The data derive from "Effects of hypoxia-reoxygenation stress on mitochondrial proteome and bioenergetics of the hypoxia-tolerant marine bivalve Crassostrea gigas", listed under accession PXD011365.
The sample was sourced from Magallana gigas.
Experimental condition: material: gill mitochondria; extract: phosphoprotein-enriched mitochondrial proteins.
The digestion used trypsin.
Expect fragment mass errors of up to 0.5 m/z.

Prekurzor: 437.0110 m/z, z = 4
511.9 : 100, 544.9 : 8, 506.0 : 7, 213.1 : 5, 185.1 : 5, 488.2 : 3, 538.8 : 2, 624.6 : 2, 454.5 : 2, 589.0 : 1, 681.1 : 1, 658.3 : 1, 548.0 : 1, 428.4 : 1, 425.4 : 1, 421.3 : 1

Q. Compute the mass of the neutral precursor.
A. (m/z − 1.00728) × 4 = 1744.015 Da.

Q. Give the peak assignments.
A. y13³⁺ = 488.2 | y14³⁺ +A = 511.9 | y15³⁺ +V = 544.9 | b2 +IV = 213.1 | a2 = 185.1

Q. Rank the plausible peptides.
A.
1) IVATIASHPFHVIALR | almost certain

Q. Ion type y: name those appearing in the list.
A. y13, y14 and y15.

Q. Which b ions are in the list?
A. b2.

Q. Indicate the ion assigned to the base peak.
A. That's y14³⁺ at m/z 511.9, in other words the last 14 residues (ATIASHPFHVIALR), charge 3+.